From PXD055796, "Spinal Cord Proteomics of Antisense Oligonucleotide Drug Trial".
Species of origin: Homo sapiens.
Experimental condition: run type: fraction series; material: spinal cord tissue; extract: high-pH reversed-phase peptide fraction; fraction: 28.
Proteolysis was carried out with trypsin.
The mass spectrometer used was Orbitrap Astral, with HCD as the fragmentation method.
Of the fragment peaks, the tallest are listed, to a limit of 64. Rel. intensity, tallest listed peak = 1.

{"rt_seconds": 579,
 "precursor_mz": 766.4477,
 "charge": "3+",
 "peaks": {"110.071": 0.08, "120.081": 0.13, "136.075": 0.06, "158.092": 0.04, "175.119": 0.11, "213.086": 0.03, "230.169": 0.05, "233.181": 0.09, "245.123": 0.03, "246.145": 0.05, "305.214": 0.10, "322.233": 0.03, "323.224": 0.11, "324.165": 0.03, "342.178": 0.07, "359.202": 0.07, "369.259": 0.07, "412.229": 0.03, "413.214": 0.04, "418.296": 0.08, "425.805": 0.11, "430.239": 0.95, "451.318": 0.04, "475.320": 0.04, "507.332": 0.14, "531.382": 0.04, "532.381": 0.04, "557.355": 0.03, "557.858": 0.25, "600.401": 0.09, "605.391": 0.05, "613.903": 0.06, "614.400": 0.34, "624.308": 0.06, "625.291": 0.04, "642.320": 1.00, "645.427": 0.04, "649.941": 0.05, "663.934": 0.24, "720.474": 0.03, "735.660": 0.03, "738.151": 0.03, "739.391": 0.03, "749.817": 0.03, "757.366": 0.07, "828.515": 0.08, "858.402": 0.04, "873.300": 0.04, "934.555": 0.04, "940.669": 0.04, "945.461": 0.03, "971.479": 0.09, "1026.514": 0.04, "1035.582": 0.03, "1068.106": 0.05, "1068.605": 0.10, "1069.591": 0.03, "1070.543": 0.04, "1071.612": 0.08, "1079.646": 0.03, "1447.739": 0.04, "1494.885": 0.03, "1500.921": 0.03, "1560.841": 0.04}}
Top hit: (tmtpro)-K(tmtpro)LYTLVLTDPDAPSR (firm)
Calculated mass: 2296.3288 Da
Explained intensity: 70%
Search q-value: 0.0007
Protein match: Phosphatidylethanolamine-binding protein 1 (PEBP1, P30086)
Species: Homo sapiens
Order not fixed by the main ion series: T8-D9, P10-D11, P13-S14
Peak identities: y6 (642.320), y4 (430.239), b5^2 (614.400), b4^2 (557.858), b6^2 (663.934), b3^2 (507.332), b2^2 (425.805), y1 (175.119), whole tag (305.214), y9 (971.479), b9^2 (828.515), b1^2 (369.259), y3-NH3 (342.178), y3 (359.202), y6-H2O (624.308), Y immonium (136.075), b5-H2O^2 (605.391), y10 (1070.543), y13 (1447.739), y4-NH3 (413.214), y6-NH3 (625.291), y1-NH3 (158.092), b11^2 (934.555), y8 (858.402), y14 (1560.841), b7^2 (720.474), y2-NH3 (245.123), internal DP (213.086), y4-H2O (412.229)